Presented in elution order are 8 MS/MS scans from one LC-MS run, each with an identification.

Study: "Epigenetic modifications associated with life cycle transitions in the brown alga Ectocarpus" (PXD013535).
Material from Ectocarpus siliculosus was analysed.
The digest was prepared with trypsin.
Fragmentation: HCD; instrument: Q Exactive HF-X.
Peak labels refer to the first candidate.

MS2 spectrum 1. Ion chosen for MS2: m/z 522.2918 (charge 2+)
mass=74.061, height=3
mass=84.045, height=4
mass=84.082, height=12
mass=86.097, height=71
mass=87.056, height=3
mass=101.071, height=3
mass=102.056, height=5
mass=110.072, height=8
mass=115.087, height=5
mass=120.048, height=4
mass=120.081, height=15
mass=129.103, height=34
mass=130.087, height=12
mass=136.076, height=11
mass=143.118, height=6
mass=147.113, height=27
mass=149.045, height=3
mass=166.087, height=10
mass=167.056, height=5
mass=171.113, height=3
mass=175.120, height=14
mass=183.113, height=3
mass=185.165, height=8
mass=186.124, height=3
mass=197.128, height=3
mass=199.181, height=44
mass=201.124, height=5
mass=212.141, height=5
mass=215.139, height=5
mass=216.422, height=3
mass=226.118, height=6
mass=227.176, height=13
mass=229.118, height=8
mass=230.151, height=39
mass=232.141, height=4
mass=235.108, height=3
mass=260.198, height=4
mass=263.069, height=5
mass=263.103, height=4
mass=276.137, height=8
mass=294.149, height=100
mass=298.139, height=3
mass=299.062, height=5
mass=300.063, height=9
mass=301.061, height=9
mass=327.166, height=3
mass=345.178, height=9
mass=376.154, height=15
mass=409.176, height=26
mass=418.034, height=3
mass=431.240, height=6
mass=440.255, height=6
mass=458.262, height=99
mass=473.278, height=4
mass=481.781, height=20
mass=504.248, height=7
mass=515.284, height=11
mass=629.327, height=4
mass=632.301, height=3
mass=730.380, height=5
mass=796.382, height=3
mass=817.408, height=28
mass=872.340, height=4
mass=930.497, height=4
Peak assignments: 147.113 = y1+ | 515.284 = y5+ | 629.327 = y6+ | 730.380 = y7+ | 817.408 = y8+ | 930.497 = y9+ | 227.176 = b2+ | 129.103 = y1-H2O+ | 130.087 = y1-NH3+ | 201.124 = y2-NH3+ | 199.181 = a2+ | 298.139 = int. PEA | 74.061 = immonium T | 84.045 = immonium E-H2O | 84.082 = immonium K-NH3 | 86.097 = immonium L/I | 87.056 = immonium N | 102.056 = immonium E
Proposed peptide: LLSTNPEAAK
Probability correct: 99%
Calculated monoisotopic mass: 1042.5659 Da; Neutral mass: 1042.569 Da; Order not fixed by the main ion series: P6-A9

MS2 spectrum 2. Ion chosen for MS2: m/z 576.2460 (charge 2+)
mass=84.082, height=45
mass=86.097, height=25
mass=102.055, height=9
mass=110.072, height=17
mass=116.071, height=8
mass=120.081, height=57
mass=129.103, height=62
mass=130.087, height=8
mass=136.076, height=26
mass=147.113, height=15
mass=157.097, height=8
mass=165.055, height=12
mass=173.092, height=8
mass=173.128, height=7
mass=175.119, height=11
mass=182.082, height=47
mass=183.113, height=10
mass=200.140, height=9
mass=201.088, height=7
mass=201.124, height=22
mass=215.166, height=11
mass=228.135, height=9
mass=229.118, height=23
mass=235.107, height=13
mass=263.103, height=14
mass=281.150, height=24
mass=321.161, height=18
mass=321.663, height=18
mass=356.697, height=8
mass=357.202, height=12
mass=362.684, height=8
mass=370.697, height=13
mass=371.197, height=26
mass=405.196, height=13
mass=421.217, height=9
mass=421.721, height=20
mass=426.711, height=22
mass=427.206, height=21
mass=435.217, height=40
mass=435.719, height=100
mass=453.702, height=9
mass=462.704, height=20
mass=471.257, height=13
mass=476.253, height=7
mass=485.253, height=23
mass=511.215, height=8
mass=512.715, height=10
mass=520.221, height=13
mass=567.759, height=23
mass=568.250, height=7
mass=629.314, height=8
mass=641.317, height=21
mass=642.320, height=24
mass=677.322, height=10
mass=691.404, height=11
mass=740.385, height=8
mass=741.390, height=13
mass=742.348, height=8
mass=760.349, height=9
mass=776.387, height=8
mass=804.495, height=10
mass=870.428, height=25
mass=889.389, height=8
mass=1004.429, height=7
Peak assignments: 147.113 = y1+ | 629.314 = y5+ | 760.349 = y6+ | 889.389 = y7+ | 1004.429 = y8+ | 263.103 = b2+ | 129.103 = y1-H2O+ | 130.087 = y1-NH3+ | 742.348 = y6-H2O+ | 235.107 = a2+ | 84.082 = immonium K-NH3 | 102.055 = immonium E | 110.072 = immonium H | 120.081 = immonium F
Proposed peptide: FDEMVDHMK
Probability correct: 90%
Calculated monoisotopic mass: 1150.4787 Da; Neutral mass: 1150.477 Da; Order not fixed by the main ion series: V5-M8

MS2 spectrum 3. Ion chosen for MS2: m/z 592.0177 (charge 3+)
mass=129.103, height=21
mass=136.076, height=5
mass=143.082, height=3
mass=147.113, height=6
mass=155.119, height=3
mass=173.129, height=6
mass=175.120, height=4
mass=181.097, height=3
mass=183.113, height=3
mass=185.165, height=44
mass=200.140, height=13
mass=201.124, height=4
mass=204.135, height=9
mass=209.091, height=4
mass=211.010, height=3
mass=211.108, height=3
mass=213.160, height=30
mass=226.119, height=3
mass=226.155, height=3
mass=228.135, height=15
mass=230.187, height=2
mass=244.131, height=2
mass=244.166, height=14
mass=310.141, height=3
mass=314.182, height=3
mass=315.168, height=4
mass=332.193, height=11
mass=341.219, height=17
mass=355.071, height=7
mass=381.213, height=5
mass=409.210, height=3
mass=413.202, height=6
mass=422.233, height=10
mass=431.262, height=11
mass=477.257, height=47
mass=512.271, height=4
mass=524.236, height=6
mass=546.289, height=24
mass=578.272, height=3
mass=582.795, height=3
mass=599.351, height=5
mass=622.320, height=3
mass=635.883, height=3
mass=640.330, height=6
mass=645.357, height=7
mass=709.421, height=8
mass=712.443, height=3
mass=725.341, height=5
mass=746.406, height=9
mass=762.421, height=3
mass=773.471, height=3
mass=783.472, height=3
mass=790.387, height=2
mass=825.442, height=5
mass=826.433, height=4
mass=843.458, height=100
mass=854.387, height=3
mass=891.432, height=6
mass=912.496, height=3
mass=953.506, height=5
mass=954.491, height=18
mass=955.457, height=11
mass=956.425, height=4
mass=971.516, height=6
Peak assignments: 147.113 = y1+ | 244.166 = y2+ | 635.883 = y12++ | 709.421 = y13++ | 773.471 = y14++ | 129.103 = y1-H2O+ | 226.155 = y2-H2O+ | 211.108 = b2-H2O+ | 244.131 = b4-NH3++ | 201.124 = a2+
Proposed peptide: LDKFGRPFLGATVKPK
Probability correct: 90%
Calculated monoisotopic mass: 1773.0301 Da; Neutral mass: 1773.031 Da; Order not fixed by the main ion series: L1-D2, G5-K14

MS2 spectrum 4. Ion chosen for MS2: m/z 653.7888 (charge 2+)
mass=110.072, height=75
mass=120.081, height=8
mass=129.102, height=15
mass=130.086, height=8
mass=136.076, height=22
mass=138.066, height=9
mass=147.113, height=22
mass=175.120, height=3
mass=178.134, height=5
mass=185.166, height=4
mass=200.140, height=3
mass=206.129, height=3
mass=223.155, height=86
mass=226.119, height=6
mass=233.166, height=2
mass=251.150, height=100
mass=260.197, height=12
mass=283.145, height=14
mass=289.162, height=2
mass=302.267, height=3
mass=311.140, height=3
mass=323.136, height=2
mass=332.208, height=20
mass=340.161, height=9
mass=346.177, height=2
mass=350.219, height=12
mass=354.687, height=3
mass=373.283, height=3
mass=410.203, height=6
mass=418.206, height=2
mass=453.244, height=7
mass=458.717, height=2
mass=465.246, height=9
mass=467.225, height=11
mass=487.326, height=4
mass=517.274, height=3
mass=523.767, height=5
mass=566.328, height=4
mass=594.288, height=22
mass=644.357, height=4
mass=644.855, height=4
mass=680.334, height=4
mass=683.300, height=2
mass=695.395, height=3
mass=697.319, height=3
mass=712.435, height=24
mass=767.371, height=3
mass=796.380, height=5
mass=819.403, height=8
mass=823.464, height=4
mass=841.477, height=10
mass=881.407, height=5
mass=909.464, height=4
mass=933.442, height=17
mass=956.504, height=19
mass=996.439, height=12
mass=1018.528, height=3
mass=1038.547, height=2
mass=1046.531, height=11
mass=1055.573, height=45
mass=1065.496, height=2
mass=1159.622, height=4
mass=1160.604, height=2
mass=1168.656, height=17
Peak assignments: 175.120 = y1+ | 289.162 = y3+ | 418.206 = y4+ | 517.274 = y5+ | 680.334 = y6+ | 767.371 = y7+ | 881.407 = y8+ | 996.439 = y9+ | 311.140 = b2+ | 283.145 = a2+ | 120.081 = immonium F | 136.076 = immonium Y
Proposed peptide: YFDNSYVEGGR
Probability correct: 90%
Calculated monoisotopic mass: 1305.5626 Da; Neutral mass: 1305.563 Da; Order not fixed by the main ion series: Y1-F2
Likely also present: HLVDEPQNLIK (2+), giving 147.113 = y1+ | 251.150 = b2+ | 260.197 = y2+ | 350.219 = b3+ | 373.283 = y3+ | 465.246 = b4+ | 487.326 = y4+ | 594.288 = b5+ | 712.435 = y6+ | 819.403 = b7+ | 841.477 = y7+ | 933.442 = b8+ | 956.504 = y8+ | 1046.531 = b9+ | 1055.573 = y9+ | 1168.656 = y10+

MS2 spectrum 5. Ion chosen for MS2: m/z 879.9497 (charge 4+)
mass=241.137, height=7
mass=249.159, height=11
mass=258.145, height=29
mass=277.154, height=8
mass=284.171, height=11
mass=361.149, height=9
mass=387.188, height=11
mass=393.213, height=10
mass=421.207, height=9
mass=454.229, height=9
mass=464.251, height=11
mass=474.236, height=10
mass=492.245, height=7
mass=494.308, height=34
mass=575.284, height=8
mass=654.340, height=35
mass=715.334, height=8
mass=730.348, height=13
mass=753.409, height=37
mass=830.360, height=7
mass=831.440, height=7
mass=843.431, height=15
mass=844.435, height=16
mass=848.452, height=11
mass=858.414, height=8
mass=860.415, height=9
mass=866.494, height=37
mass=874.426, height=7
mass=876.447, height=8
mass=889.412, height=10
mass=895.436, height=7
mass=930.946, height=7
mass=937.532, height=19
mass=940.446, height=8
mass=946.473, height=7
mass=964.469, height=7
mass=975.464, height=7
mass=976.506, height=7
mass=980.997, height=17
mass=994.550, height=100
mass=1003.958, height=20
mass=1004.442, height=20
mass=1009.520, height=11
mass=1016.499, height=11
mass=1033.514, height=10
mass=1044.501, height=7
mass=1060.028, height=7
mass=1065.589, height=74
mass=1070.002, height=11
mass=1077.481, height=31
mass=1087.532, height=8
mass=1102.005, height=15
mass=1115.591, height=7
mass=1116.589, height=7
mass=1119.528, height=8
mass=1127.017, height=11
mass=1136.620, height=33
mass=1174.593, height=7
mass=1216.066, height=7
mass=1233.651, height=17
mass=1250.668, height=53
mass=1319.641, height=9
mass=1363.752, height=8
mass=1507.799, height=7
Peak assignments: 284.171 = y2+ | 494.308 = y4+ | 654.340 = y5+ | 753.409 = y6+ | 866.494 = y7+ | 937.532 = y8+ | 994.550 = y9+ | 1065.589 = y10+ | 1136.620 = y11+ | 1250.668 = y12+ | 1363.752 = y13+ | 1507.799 = y15+ | 1116.589 = y22++ | 1233.651 = y24++ | 258.145 = b3+ | 421.207 = b4+ | 492.245 = b5+ | 474.236 = b5-H2O+ | 575.284 = b6-H2O+ | 874.426 = b9-NH3+ | 393.213 = a4+ | 464.251 = a5+ | 249.159 = int. IY-CO | 277.154 = int. IY | 454.229 = int. PLDQ
Proposed peptide: GSIYATANIC(cam)PHLGTPLDQGSINAAGALVC(cam)PLHK
Probability correct: 99%
Calculated monoisotopic mass: 3515.7653 Da; Neutral mass: 3515.770 Da; Order not fixed by the main ion series: G1-I3, T6-C10, P11-H12, L13-Q19, G20-S21, P31-L32, H33-K34

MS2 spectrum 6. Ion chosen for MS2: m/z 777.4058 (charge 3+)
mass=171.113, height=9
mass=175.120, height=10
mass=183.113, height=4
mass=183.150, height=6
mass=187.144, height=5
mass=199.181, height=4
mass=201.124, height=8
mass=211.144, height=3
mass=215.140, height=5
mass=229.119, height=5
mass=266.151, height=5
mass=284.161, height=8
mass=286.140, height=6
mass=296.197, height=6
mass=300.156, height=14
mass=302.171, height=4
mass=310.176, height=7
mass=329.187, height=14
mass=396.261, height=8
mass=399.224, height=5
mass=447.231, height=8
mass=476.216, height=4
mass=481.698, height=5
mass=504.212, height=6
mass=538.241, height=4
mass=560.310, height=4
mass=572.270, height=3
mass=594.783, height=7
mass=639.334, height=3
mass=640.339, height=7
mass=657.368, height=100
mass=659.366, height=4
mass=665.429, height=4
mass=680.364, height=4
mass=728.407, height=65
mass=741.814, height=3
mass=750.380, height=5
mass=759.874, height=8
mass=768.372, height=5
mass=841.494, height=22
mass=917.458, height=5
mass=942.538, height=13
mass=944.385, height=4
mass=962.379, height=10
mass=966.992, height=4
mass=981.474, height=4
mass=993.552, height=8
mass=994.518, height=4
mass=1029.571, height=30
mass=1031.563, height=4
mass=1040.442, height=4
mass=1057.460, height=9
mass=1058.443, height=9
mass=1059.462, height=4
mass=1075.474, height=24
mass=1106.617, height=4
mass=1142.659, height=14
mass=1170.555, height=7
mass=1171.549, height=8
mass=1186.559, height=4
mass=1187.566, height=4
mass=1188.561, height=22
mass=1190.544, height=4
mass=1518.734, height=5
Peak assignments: 175.120 = y1+ | 447.231 = y4+ | 560.310 = y5+ | 657.368 = y6+ | 329.187 = y6++ | 728.407 = y7+ | 841.494 = y8+ | 942.538 = y9+ | 1029.571 = y10+ | 1142.659 = y11+ | 504.212 = b5+ | 962.379 = b10+ | 1075.474 = b11+ | 1188.561 = b12+ | 640.339 = y6-NH3+ | 944.385 = b10-H2O+ | 1057.460 = b11-H2O+ | 1058.443 = b11-NH3+ | 1170.555 = b12-H2O+ | 476.216 = a5+ | 171.113 = int. GL | 183.113 = int. IS-H2O | 183.150 = int. PL-CO | 187.144 = int. TL-CO | 201.124 = int. IS | 211.144 = int. PL | 215.140 = int. TL | 284.161 = int. IST-H2O | 286.140 = int. DGL | 300.156 = int. EGL | 302.171 = int. IST | 1171.549 = b12-H2O+ M+1
Proposed peptide: AM(ox)DGLGTNEGLIISTLAPLSNAR
Probability correct: 99%
Calculated monoisotopic mass: 2329.1948 Da; Neutral mass: 2329.196 Da; Order not fixed by the main ion series: A1-L5, G6-G10, S20-A22

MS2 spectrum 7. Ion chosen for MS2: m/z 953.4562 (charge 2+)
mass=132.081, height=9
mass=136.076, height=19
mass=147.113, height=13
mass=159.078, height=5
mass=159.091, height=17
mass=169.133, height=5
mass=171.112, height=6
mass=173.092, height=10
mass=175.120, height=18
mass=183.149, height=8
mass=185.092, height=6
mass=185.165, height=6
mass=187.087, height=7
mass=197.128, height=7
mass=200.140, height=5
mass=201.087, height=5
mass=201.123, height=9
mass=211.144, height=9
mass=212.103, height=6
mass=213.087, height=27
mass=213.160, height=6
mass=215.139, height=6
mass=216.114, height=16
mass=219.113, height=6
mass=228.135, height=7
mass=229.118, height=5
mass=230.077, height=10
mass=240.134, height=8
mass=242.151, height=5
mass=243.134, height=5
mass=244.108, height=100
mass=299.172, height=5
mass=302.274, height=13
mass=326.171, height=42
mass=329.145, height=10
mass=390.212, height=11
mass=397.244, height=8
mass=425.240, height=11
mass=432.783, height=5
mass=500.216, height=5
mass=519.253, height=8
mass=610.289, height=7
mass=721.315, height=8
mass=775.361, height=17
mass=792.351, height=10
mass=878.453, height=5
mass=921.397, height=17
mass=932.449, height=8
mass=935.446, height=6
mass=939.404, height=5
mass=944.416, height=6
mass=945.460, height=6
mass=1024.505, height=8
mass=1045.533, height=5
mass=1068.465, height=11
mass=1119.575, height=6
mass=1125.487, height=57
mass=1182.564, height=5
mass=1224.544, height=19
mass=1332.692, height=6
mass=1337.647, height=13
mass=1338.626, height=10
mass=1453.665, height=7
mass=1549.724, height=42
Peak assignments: 147.113 = y1+ | 390.212 = y3+ | 519.253 = y4+ | 721.315 = y6+ | 792.351 = y7+ | 921.397 = y8+ | 1068.465 = y9+ | 1125.487 = y10+ | 1224.544 = y11+ | 1337.647 = y12+ | 1549.724 = y14+ | 775.361 = y14++ | 244.108 = b2+ | 216.114 = a2+ | 159.078 = int. AS | 173.092 = int. EA-CO | 183.149 = int. IP-CO | 185.092 = int. PD-CO | 185.165 = int. LV-CO | 201.087 = int. EA | 201.123 = int. DL-CO | 211.144 = int. IP | 213.087 = int. PD | 213.160 = int. LV | 229.118 = int. DL | 326.171 = int. IPD | 425.240 = int. PDLV | 159.091 = immonium W
Proposed peptide: GWIPDLVGFEASDEGWK
Probability correct: 99%
Calculated monoisotopic mass: 1904.8945 Da; Neutral mass: 1904.898 Da; Order not fixed by the main ion series: G1-W2, P4-D5, S12-D13, G15-W16

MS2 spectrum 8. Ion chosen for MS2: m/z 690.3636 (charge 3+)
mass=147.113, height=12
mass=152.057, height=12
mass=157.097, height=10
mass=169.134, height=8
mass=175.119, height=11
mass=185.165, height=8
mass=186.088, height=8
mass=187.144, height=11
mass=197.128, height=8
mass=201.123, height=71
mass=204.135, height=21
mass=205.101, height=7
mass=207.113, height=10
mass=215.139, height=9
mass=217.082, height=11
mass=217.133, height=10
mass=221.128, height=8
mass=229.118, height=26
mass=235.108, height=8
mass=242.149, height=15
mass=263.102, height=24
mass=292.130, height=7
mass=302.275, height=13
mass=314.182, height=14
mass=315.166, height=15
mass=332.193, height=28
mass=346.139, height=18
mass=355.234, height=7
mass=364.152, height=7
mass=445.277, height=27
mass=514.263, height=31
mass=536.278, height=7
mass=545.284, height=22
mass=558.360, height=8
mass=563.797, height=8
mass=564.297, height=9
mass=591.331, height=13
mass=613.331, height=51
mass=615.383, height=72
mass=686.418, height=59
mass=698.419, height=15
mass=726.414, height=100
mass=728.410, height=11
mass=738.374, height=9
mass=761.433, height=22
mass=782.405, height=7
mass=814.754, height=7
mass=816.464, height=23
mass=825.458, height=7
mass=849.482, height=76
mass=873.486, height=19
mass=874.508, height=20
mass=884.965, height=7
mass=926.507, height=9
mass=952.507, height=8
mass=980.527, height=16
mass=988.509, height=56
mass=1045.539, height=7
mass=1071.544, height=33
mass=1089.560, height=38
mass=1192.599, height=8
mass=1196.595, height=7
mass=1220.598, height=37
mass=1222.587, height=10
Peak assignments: 147.113 = y1+ | 204.135 = y2+ | 332.193 = y3+ | 445.277 = y4+ | 558.360 = y5+ | 615.383 = y6+ | 686.418 = y7+ | 849.482 = y8+ | 980.527 = y9+ | 1196.595 = y11+ | 514.263 = b4+ | 613.331 = b5+ | 726.414 = b6+ | 873.486 = b7+ | 988.509 = b8+ | 1089.560 = b9+ | 545.284 = b9++ | 1220.598 = b10+ | 314.182 = y3-H2O+ | 315.166 = y3-NH3+ | 1071.544 = b9-H2O+ | 536.278 = b9-H2O++ | 698.419 = a6+ | 1192.599 = a10+ | 186.088 = int. QG | 207.113 = int. YA-CO | 217.082 = int. DT | 235.108 = int. YA | 242.149 = int. LQ | 263.102 = int. FD | 292.130 = int. YAG | 346.139 = int. FDT-H2O | 355.234 = int. LLQ | 364.152 = int. FDT
Proposed peptide: RLEDVIFDTMYAGLLQGK
Probability correct: 99%
Calculated monoisotopic mass: 2068.0663 Da; Neutral mass: 2068.069 Da; Order not fixed by the main ion series: R1-D4